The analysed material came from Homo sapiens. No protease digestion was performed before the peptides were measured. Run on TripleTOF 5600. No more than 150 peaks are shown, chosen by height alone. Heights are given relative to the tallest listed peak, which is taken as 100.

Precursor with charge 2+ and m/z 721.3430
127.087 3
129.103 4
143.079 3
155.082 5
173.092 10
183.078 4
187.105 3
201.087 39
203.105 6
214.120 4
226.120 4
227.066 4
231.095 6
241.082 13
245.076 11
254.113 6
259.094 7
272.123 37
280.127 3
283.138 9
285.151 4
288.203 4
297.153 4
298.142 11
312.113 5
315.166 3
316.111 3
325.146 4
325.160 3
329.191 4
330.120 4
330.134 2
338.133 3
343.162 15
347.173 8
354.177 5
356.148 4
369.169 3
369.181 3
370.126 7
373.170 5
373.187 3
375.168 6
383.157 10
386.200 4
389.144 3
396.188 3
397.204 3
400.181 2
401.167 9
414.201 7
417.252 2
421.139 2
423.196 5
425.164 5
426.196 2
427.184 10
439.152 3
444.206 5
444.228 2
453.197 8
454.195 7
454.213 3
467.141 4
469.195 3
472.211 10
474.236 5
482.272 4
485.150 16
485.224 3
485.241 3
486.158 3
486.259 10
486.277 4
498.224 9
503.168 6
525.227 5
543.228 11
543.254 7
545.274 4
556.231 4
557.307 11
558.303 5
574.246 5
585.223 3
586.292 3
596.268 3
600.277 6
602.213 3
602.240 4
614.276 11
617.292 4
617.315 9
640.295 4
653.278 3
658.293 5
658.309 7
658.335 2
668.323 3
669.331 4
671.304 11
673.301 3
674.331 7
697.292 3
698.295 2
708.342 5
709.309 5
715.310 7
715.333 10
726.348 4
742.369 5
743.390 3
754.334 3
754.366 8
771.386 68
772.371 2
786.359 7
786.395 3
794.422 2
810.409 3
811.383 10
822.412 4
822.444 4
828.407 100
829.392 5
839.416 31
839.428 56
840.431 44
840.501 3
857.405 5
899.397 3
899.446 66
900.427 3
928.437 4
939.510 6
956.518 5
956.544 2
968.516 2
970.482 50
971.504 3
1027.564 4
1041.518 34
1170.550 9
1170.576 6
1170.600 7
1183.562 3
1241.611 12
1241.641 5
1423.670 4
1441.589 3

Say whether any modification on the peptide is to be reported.
No, nothing to report.

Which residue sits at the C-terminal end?
L/I, leucine or isoleucine.

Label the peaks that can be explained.
* 173.09 = a2
* 183.08 = b2-H2O
* 201.09 = b2
* 214.12 = internal-AAA
* 226.12 = internal-AGP
* 254.11 = b3-H2O
* 272.12 = b3
* 288.20 = y2
* 330.13 = internal-EAE
* 343.16 = internal-AEAA
* 383.16 = b4-H2O
* 386.20 = y7^2
* 401.17 = b4
* 417.25 = y3
* 472.21 = b5
* 525.23 = b6-H2O
* 543.25 = b6
* 596.27 = b7-H2O
* 600.28 = y5-NH3
* 614.28 = b7
* 617.32 = y5
* 671.30 = b8
* 674.33 = y6
* 754.37 = y7-NH3
* 771.39 = y7
* 810.41 = y8-H2O
* 811.38 = y8-NH3
* 828.41 = y8
* 899.45 = y9
* 970.48 = y10
* 1041.52 = y11
* 1170.55 = y12
* 1241.61 = y13

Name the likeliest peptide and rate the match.
#1 AEAEAAAGPGPCERL [99%]
Probably co-isolated: PGGYVAYSKAATVTG [z=2] - b2 155.08, b4 375.17, b5 474.24, b6 545.27, b7 708.34